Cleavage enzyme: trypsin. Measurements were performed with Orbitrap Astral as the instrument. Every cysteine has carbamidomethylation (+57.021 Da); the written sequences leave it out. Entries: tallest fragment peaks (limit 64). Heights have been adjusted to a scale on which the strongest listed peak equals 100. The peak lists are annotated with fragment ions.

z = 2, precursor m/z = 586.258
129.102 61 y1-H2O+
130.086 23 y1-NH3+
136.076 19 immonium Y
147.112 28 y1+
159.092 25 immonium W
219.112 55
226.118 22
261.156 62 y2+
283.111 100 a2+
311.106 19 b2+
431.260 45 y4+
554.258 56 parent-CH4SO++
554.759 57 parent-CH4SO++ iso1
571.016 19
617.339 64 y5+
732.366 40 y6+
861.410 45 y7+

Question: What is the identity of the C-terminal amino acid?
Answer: K = lysine.

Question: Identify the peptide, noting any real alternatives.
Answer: M(ox)YEDWGLNK
Probability correct: 0.99